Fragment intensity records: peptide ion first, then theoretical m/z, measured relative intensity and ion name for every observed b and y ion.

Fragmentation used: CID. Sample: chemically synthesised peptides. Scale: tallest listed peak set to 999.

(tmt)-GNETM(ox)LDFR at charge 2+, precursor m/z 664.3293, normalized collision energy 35
287.192 <10> (b1)
322.187 <999> (y2)
530.277 <60> (b3)
631.325 <120> (b4)
778.360 <20> (b5)
798.381 <40> (y6)
891.444 <20> (b6)
1006.471 <919> (b7)
1153.540 <30> (b8)

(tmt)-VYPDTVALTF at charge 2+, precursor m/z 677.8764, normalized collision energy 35
267.134 <428> (y2)
380.218 <71> (y3)
451.255 <71> (y4)
904.498 <428> (b6)
975.535 <500> (b7)
1088.619 <999> (b8)

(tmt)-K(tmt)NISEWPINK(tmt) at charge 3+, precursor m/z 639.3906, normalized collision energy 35
350.731 <170> (y4^2+)
376.276 <60> (y1)
407.781 <110> (b3^2+)
443.771 <70> (y5^2+)
451.297 <90> (b4^2+)
490.319 <230> (y2)
515.818 <559> (b5^2+)
587.428 <40> (b1)
603.403 <140> (y3)
608.858 <999> (b6^2+)
657.385 <110> (b7^2+)
700.456 <689> (y4)
701.471 <240> (b2)
713.927 <70> (b8^2+)
770.948 <60> (b9^2+)
814.555 <20> (b3)
886.535 <100> (y5)
901.587 <10> (b4)
1015.577 <20> (y6)
1030.630 <100> (b5)
1102.609 <30> (y7)
1215.693 <10> (y8)
1216.709 <100> (b6)

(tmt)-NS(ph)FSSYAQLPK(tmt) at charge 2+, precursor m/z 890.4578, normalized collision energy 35
344.213 <60> (b1)
376.276 <160> (y1)
473.328 <889> (y2)
474.789 <150> (y6^2+)
511.211 <50> (b2)
561.821 <30> (y8^2+)
586.413 <180> (y3)
635.356 <10> (y9^2+)
658.280 <20> (b3)
714.471 <100> (y4)
718.855 <70> (y10^2+)
745.312 <50> (b4)
785.508 <200> (y5)
832.344 <999> (b5)
948.572 <110> (y6)
995.407 <20> (b6)
1035.604 <120> (y7)
1066.444 <80> (b7)
1122.636 <160> (y8)
1194.503 <140> (b8)
1269.704 <230> (y9)
1307.587 <340> (b9)
1404.640 <20> (b10)
1436.702 <40> (y10)

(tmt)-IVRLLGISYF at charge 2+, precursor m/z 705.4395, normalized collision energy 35
329.150 <100> (y2)
343.254 <100> (b1)
412.800 <90> (b5^2+)
416.182 <10> (y3)
441.310 <200> (b6^2+)
442.323 <70> (b2)
484.782 <30> (y8^2+)
497.852 <220> (b7^2+)
534.316 <10> (y9^2+)
541.368 <789> (b8^2+)
586.287 <10> (y5)
598.424 <90> (b3)
622.900 <999> (b9^2+)
711.508 <20> (b4)
812.455 <10> (y7)
824.592 <170> (b5)
881.613 <130> (b6)
968.556 <90> (y8)
994.697 <360> (b7)
1067.625 <250> (y9)
1081.729 <250> (b8)
1244.793 <50> (b9)

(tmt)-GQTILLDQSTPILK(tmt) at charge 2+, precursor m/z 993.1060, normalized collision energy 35
287.192 <10> (b1)
376.276 <250> (y1)
415.250 <80> (b2)
489.360 <240> (y2)
516.298 <160> (b3)
602.444 <30> (y3)
629.382 <320> (b4)
699.497 <729> (y4)
735.461 <10> (y11^2+)
742.466 <420> (b5)
800.544 <170> (y5)
855.550 <350> (b6)
887.576 <190> (y6)
970.577 <999> (b7)
1015.635 <470> (y7)
1098.636 <190> (b8)
1130.662 <360> (y8)
1185.668 <140> (b9)
1243.746 <280> (y9)
1286.715 <250> (b10)
1356.830 <310> (y10)
1469.914 <70> (y11)
1496.852 <150> (b12)
1570.962 <60> (y12)
1609.936 <190> (b13)
1699.020 <10> (y13)

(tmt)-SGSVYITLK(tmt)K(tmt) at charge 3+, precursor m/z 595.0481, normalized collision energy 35
188.642 <20> (y1^2+)
317.202 <140> (b1)
367.270 <280> (y2^2+)
374.224 <70> (b2)
376.276 <649> (y1)
423.812 <410> (y3^2+)
461.256 <260> (b3)
474.336 <999> (y4^2+)
530.878 <340> (y5^2+)
560.324 <549> (b4)
612.410 <539> (y6^2+)
661.944 <250> (y7^2+)
704.434 <939> (b9^2+)
705.460 <380> (y8^2+)
723.387 <699> (b5)
733.534 <829> (y2)
836.472 <450> (b6)
846.618 <230> (y3)
937.519 <160> (b7)
947.665 <390> (y4)
1050.603 <70> (b8)
1060.749 <100> (y5)
1223.813 <50> (y6)

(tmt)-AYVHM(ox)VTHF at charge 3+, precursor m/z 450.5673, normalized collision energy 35
166.086 <242> (y1)
301.207 <20> (b1)
303.145 <111> (y2)
325.652 <30> (y5^2+)
350.703 <999> (b4^2+)
394.181 <414> (y6^2+)
404.193 <101> (y3)
424.220 <363> (b5^2+)
443.716 <20> (y7^2+)
464.271 <131> (b2)
473.755 <222> (b6^2+)
503.261 <212> (y4)
524.278 <323> (b7^2+)
525.247 <111> (y8^2+)
563.339 <838> (b3)
592.808 <717> (b8^2+)
650.297 <414> (y5)
700.398 <61> (b4)
787.356 <40> (y6)
946.502 <20> (b6)
1047.549 <20> (b7)

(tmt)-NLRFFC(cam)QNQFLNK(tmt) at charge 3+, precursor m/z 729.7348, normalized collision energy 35
344.213 <135> (b1)
375.739 <54> (y4^2+)
376.276 <540> (y1)
380.737 <108> (b4^2+)
454.271 <54> (b5^2+)
457.297 <54> (b2)
490.319 <810> (y2)
496.790 <27> (y6^2+)
534.287 <108> (b6^2+)
560.819 <81> (y7^2+)
598.316 <270> (b7^2+)
603.403 <648> (y3)
613.398 <81> (b3)
655.337 <756> (b8^2+)
714.369 <999> (y9^2+)
719.367 <891> (b9^2+)
750.471 <432> (y4)
760.467 <81> (b4)
792.901 <918> (b10^2+)
849.443 <540> (b11^2+)
865.954 <81> (y11^2+)
878.530 <189> (y5)
906.464 <567> (b12^2+)
907.535 <216> (b5)
922.496 <216> (y12^2+)
992.573 <81> (y6)
1195.624 <108> (b7)
1309.667 <27> (b8)
1437.726 <27> (b9)
1697.878 <27> (b11)

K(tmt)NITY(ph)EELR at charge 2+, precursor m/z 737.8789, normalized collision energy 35
273.648 <40> (y4^2+)
288.203 <679> (y2)
343.724 <30> (b4^2+)
395.163 <10> (y5^2+)
417.246 <240> (y3)
445.686 <30> (y6^2+)
472.308 <390> (b2)
502.228 <110> (y7^2+)
529.760 <250> (b6^2+)
546.288 <190> (y4)
559.250 <70> (y8^2+)
585.392 <320> (b3)
594.281 <140> (b7^2+)
650.823 <190> (b8^2+)
686.440 <360> (b4)
789.318 <140> (y5)
890.366 <350> (y6)
929.469 <100> (b5)
1003.450 <300> (y7)
1058.512 <370> (b6)
1117.493 <80> (y8)
1187.555 <999> (b7)
1300.639 <559> (b8)